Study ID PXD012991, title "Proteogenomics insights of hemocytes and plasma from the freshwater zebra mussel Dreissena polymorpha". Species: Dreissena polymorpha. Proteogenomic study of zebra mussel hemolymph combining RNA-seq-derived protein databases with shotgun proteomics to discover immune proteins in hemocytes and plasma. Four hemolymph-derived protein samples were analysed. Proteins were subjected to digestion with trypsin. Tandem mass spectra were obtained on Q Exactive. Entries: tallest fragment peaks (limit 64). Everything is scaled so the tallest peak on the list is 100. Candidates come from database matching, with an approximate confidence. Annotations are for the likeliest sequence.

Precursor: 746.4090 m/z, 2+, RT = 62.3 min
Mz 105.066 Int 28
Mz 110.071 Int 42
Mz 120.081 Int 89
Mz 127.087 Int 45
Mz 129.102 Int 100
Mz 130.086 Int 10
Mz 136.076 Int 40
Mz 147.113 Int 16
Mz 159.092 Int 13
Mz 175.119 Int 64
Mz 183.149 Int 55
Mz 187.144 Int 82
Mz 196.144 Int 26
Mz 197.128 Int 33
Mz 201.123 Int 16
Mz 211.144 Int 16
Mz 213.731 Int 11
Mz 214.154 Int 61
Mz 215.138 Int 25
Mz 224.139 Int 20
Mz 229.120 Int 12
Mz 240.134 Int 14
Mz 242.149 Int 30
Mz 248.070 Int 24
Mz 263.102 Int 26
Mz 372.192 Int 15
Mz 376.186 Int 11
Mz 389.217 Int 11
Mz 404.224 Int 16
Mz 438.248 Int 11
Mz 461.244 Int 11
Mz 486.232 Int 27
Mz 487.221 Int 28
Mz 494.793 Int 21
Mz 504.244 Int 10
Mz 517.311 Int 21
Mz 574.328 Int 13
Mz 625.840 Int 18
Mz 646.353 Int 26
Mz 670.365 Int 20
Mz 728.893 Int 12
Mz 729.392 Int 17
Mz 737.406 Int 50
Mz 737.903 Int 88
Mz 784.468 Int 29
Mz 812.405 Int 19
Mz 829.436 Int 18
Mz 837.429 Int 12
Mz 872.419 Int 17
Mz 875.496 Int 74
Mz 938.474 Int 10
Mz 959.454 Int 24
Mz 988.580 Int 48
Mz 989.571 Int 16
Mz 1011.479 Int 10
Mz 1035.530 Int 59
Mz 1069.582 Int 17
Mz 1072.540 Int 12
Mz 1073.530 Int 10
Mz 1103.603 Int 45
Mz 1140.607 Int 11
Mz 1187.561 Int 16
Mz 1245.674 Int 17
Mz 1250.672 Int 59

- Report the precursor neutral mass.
  1490.803 Da, which is the difference m/z − 1.00728 multiplied by 2.

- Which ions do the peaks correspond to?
  - 120.081: immonium F
- 175.119: y1
- 201.123: internal DL-CO
- 214.154: a2
- 224.139: b2-H2O
- 229.120: internal DL
- 242.149: b2
- 263.102: internal FD
- 372.192: b3-NH3
- 376.186: internal LFD
- 389.217: b3
- 404.224: y4
- 438.248: y8²⁺
- 486.232: b4-H2O
- 487.221: b4-NH3
- 494.793: y9²⁺
- 504.244: b4
- 517.311: y5
- 625.840: y11²⁺
- 646.353: y6
- 729.392: y7-H2O
- 737.406: parent-H2O²⁺
- 737.903: parent-NH3²⁺
- 829.436: b7-NH3
- 875.496: y8
- 988.580: y9
- 1103.603: y10
- 1250.672: y11

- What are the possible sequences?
  QLFDLKTELGTAR (near certain, 99%)